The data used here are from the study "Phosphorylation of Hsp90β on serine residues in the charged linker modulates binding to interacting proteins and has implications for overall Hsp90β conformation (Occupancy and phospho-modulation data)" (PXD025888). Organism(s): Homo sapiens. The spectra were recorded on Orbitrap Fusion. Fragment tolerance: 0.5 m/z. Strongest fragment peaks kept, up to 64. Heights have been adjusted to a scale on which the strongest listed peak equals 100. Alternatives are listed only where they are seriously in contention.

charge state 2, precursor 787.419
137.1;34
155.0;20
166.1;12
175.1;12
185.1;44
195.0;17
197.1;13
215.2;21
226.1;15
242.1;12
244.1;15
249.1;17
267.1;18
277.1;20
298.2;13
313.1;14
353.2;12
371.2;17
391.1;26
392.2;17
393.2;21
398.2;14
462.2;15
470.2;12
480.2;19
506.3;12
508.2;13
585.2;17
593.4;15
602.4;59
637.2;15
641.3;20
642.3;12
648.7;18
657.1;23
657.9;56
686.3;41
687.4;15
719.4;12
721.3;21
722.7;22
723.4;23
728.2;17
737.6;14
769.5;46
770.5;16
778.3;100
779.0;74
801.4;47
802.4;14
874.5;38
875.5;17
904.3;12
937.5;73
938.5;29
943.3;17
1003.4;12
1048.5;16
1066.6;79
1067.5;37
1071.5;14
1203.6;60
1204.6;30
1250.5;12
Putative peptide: ELQHEK(+8)DTSSLLR(+10) (99%)
Mods: a heavy SILAC label on K6 and a heavy SILAC label on R13
Chemical formula: C53[13C]12H110N14[15N]6O24
Explained intensity: 48%
Backbone bonds with an ion: 8 of 12
Protein: RUN and FYVE domain-containing protein 1 (RUFY1, Q96T51)
Taxon: Homo sapiens
Observed mass: 1572.823 Da
Matched peaks: 185.1 = y1, 215.2 = a2, 298.2 = y2, 353.2 = b3-18, 371.2 = b3, 393.2 = y3-18, 480.2 = a4 or y4-18, 508.2 = b4, 585.2 = y5, 602.4 = y10^2, 637.2 = b5, 686.3 = y6, 687.4 = y6 M+1, 778.3 = precursor-18^2, 801.4 = y7, 802.4 = y7 M+1, 937.5 = y8, 938.5 = y8 M+1, 1066.6 = y9, 1067.5 = y9 M+1, 1203.6 = y10, 1204.6 = y10 M+1